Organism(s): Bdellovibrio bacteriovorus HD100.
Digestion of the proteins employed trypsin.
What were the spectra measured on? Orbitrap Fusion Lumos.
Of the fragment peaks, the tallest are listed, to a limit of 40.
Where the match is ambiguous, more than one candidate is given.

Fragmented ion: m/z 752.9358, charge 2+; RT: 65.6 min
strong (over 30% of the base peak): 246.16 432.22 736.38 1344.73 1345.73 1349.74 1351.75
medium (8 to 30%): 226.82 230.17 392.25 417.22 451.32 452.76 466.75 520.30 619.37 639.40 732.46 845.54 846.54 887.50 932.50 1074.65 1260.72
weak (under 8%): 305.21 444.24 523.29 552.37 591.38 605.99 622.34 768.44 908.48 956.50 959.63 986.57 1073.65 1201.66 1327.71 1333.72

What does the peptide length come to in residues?
It has 11 residues.

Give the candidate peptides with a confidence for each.
(tmtpro)-SQVLLIDADAR (very high)

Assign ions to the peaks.
246.16 -> y2 | 305.21 -> whole tag | 392.25 -> b1 | 432.22 -> y4 | 520.30 -> b2 | 591.38 -> a3 | 619.37 -> b3 | 732.46 -> b4 | 845.54 -> b5 | 1073.65 -> b7
Probably co-isolated: (tmtpro)-TTDNPVLVGTGMESTK(tmtpro) (3+), giving 451.32 -> y1 | 552.37 -> y2 | 622.34 -> b3 | 639.40 -> y3 | 736.38 -> b4 | 768.44 -> y4 | 932.50 -> b6 | 956.50 -> y6